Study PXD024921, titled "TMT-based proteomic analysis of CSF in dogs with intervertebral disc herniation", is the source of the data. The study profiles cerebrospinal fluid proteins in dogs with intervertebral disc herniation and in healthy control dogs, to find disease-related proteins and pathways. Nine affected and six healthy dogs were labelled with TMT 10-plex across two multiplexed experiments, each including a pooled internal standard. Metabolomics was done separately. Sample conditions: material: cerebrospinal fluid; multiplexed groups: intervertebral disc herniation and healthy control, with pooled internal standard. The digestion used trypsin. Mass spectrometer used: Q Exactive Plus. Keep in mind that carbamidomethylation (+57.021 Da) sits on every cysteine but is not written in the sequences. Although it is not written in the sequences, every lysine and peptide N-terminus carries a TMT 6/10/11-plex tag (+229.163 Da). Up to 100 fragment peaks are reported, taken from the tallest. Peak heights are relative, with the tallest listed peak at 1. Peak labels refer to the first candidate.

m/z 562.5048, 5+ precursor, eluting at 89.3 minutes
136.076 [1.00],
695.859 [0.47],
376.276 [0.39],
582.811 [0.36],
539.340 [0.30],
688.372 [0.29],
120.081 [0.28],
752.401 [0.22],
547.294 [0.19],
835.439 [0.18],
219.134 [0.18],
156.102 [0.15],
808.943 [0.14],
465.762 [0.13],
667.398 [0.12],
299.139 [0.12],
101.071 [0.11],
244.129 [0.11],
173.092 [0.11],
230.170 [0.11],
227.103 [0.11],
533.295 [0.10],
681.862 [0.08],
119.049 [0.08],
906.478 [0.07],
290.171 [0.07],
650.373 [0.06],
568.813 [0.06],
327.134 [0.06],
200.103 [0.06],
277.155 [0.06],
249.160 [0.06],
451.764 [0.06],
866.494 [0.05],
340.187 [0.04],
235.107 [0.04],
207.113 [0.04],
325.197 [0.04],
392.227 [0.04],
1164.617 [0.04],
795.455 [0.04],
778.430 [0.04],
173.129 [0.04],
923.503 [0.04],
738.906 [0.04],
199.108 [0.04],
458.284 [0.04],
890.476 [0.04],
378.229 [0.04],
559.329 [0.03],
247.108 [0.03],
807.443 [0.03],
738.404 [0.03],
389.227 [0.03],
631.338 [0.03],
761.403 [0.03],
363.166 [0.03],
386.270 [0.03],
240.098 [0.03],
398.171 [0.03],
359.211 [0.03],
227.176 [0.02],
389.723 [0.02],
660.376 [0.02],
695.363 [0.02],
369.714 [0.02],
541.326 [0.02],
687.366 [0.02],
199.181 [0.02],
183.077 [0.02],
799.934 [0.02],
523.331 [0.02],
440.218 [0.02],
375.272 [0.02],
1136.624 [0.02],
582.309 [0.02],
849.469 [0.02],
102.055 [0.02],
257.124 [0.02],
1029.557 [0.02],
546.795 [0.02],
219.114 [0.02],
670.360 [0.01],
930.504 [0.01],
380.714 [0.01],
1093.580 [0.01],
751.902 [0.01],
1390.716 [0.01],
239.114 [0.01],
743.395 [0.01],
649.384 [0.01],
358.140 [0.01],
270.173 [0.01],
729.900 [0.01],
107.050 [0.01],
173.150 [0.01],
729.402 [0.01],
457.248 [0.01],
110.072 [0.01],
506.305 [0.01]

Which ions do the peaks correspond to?
imm(Q): 101.07
imm(E): 102.06
imm(H): 110.07
imm(F): 120.08
imm(Y): 136.08
PE-CO internal: 199.11
LL-CO internal: 199.18
AQ internal: 200.10
YA-CO internal: 207.11
PE internal: 227.10
LL internal: 227.18
intact tag: 230.17
YA internal: 235.11
LY-CO internal: 249.16
QQ internal: 257.12
y2++: 270.17
LY internal: 277.16
YY-CO internal: 299.14
YY internal: 327.13
PEL internal: 340.19
YAQ internal: 363.17
y1+: 376.28
b1+: 386.27
y4-NH3++: 389.72
b4++: 392.23
YYA internal: 398.17
LYY internal: 440.22
b5-NH3++: 457.25
b5++: 465.76
b2-NH3+: 506.31
b2+: 523.33
y2+: 539.34
b6++: 547.29
b7++: 582.81
b8++: 631.34
y3-H2O+: 649.38
y3-NH3+: 650.37
y3+: 667.40
b9++: 695.86
b10-H2O++: 743.40
b10++: 752.40
y4-NH3+: 778.43
y4+: 795.46
b11-H2O++: 799.93
b11++: 808.94
y5-NH3+: 849.47
y5+: 866.49
b12++: 890.48
y6+: 1029.56
b6+: 1093.58
a7+: 1136.62
b7+: 1164.62
b9+: 1390.72

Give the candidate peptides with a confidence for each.
1. RHPYFYAPELLYYAQQYK | 99%

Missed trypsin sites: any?
1, C-terminal to R1.